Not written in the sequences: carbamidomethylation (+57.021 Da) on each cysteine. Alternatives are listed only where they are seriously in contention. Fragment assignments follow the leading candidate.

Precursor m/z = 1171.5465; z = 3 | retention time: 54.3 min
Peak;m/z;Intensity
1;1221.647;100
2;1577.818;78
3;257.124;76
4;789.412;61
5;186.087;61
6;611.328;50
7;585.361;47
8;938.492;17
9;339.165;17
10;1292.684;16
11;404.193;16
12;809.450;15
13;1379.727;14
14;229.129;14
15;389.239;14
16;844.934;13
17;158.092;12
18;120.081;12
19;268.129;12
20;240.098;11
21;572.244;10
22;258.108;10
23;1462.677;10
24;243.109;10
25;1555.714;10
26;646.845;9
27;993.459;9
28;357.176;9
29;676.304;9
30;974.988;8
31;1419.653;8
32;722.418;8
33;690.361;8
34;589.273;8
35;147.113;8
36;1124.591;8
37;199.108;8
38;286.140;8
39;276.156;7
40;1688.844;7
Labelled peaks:
147.113 y1 +K
276.156 y2 +E
389.239 y3 +L
585.361 y5 +PV
722.418 y6 +H
809.450 y7 +S
938.492 y8 +E
1124.591 y10 +SV
1221.647 y11 +P
611.328 y11^2
1292.684 y12 +A
646.845 y12^2
1379.727 y13 +S
690.361 y13^2
1577.818 y15 +PT
789.412 y15^2
974.988 y19^2
1462.677 y30^2
186.087 b2 +NA
257.124 b3 +A
404.193 b4 +F
589.273 b6 +GQ
676.304 b7 +S
1688.844 y16-NH3
844.934 y16-NH3^2
240.098 b3-NH3
572.244 b6-NH3
158.092 a2
229.129 a3
199.108 int(PT)
243.109 int(GAN)
268.129 int(PTS-H2O)
286.140 int(PTS)
357.176 int(PTSA)
120.081 immonium F
Candidate: NAAFGQSGGANSDSNSVGN[Deamidated]AQPTSAPSVESHPVLEK
Probability: 0.45
Other possibilities: NAAFGQSGGANSDSNSVGNAQ[Deamidated]PTSAPSVESHPVLEK (confidence 0.20); NAAFGQSGGANSDSN[Deamidated]SVGNAQPTSAPSVESHPVLEK (confidence 0.10); NAAFGQSGGAN[Deamidated]SDSNSVGNAQPTSAPSVESHPVLEK (confidence 0.10)
Too few site-determining ions to place the modification firmly.
Protein match: YTH domain-containing family protein 1 (Ythdf1, P59326) | Residues: 335-370 | Taxon: Mus musculus

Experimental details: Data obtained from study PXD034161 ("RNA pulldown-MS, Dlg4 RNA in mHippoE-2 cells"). Derived from Mus musculus. The study seeks RNA-binding proteins that prefer m6A-modified RNA, using a biotinylated RNA bait from a known m6A site in the Dlg4 (PSD-95) mRNA 3'-UTR. Lysates of a mouse hippocampal cell line were pulled down with m6A-RNA, unmodified A-RNA or no RNA, and the eluates were compared by proteomics. Conditions of this sample: strain: mHippoE-2; material: hippocampal cell line lysate; extract: RNA pulldown, streptavidin-agarose, biotin elution. The proteins were cleaved with trypsin. Tandem mass spectra were obtained on Q Exactive HF.